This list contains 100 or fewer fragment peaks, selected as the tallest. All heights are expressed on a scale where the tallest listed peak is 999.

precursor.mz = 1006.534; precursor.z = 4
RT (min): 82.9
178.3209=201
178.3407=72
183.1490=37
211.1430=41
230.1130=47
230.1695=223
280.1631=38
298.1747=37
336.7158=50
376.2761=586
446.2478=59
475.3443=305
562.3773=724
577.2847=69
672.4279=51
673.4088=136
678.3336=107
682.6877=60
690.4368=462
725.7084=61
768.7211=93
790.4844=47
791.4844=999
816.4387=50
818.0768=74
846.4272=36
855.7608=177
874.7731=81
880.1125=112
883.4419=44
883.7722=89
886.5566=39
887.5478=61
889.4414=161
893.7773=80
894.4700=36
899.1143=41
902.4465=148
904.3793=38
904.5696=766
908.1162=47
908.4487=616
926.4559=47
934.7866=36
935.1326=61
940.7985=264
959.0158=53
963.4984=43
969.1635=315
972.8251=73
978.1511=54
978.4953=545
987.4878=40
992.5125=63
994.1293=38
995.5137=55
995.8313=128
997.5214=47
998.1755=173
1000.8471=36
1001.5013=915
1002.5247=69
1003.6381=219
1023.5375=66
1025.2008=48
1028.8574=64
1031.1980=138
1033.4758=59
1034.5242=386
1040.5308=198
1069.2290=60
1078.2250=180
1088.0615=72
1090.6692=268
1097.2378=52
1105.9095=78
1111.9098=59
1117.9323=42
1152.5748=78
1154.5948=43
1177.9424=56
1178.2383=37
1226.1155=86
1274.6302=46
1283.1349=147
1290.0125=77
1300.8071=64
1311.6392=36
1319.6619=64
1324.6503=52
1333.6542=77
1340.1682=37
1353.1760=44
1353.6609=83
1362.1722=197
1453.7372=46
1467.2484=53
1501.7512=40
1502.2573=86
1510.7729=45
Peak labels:
376.2761 y1 +K[TMT6plex]
475.3443 y2 +V
562.3773 y3 +S
690.4368 y4 +Q
791.4844 y5 +T
904.5696 y6 +L
1003.6381 y7 +V
1090.6692 y8 +S
1300.8071 y10 +PL
446.2478 b2 +[TMT6plex]-SE
577.2847 b3 +M
678.3336 b4 +T
1033.4758 b7 +PEE
1274.6302 b9 +LQ
816.4387 b10 2+ +K[TMT6plex]
959.0158 b12 2+ +RE
1023.5375 b13 2+ +E
682.6877 b13 3+
1088.0615 b14 2+ +E
725.7084 b14 3+
1152.5748 b15 2+ +E
768.7211 b15 3+
1226.1155 b16 2+ +F
1283.1349 b17 2+ +N
855.7608 b17 3+
1333.6542 b18 2+ +T
889.4414 b18 3+
1362.1722 b19 2+ +G
908.4487 b19 3+
940.7985 b20 3+ +P
1467.2484 b21 2+ +L
978.4953 b21 3+
1040.5308 b23 3+ +SV
1078.2250 b24 3+ +L
1111.9098 b25 3+ +T
1154.5948 b26 3+ +Q
672.4279 y4-H2O
673.4088 y4-NH3
336.7158 y4-H2O 2+
886.5566 y6-H2O
887.5478 y6-NH3
1324.6503 b18-H2O 2+
1353.1760 b19-H2O 2+
1353.6609 b19-NH3 2+
1501.7512 b22-H2O 2+
1502.2573 b22-NH3 2+
183.1490 internal PL-CO
211.1430 internal PL
230.1130 internal TQ
298.1747 internal PLS
230.1695 intact tag
Ranking:
1) [TMT6plex]-SEMTPEELQK[TMT6plex]REEEEFNTGPLSVLTQSVK[TMT6plex], probability 99%
Mods: a TMT 6/10/11-plex tag on the N-terminus, a TMT 6/10/11-plex tag on K10 and a TMT 6/10/11-plex tag on K29
Elemental formula: C166[13C]12H291N40[15N]3O59S
Monoisotopic mass: 4022.1127 Da
Cleavages seen: 23 of 28
Protein's organism: Homo sapiens
Precursor neutral mass: 4022.107 Da
Stretches of unproven order: S1-E2, P5-E7, L8-Q9, R11-E12

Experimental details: The sample is from Homo sapiens. Sample details: material: cultured cells. Enzyme used for proteolysis: trypsin. Fragment spectra were generated by HCD and measured on Orbitrap Fusion Lumos.